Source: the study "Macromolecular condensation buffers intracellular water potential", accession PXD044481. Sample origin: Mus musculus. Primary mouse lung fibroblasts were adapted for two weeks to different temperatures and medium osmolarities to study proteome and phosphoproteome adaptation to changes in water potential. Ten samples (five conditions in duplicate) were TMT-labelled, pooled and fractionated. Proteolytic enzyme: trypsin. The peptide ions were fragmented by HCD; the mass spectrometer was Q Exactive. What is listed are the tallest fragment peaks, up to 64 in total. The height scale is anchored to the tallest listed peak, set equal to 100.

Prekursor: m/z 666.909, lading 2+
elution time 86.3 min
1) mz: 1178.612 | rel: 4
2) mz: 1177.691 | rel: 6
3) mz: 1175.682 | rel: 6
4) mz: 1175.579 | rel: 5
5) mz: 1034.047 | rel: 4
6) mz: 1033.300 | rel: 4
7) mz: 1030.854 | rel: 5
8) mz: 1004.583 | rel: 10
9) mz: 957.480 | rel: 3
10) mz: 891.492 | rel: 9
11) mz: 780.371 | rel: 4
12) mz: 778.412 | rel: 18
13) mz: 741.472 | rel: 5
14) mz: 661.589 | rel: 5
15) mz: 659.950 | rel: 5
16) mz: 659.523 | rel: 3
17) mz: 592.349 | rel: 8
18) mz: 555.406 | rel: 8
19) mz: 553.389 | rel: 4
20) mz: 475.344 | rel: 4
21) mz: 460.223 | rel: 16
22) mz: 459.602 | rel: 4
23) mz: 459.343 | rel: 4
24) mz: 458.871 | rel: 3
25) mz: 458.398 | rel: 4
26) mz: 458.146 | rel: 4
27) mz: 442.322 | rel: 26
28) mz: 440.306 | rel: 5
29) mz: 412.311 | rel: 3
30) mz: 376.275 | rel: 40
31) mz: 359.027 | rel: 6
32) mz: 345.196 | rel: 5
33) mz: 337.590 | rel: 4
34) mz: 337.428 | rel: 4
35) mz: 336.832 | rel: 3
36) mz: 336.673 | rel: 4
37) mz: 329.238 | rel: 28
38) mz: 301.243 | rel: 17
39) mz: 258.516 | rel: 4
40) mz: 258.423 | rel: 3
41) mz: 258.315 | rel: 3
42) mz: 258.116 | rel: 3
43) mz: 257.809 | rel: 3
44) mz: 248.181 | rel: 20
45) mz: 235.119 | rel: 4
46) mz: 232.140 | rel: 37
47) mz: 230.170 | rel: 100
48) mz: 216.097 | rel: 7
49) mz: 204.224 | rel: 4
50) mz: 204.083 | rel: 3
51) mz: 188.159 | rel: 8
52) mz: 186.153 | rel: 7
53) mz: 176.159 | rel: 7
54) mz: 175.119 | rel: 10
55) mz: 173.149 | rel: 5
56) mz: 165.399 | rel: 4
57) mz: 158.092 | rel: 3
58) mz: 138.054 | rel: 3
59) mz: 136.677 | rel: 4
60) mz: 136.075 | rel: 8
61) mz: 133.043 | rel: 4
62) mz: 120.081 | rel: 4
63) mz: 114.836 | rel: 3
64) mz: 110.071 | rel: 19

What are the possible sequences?
[+229.1629]-VLIGESEK[+229.1629]
Confidence in the match: very high
Other contenders: -

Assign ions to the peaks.
376.275: y1; 592.349: y3; 778.412: y5; 891.492: y6; 1004.583: y7; 329.238: b1; 442.322: b2; 555.406: b3; 741.472: b5; 301.243: a1; 230.170: cleaved tag

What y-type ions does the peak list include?
y1, y3, y5, y6 and y7.

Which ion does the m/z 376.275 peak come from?
m/z 376.275 is assigned as y1, that is, the last residue (K), charge 1+.

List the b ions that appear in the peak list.
b1, b2, b3 and b5.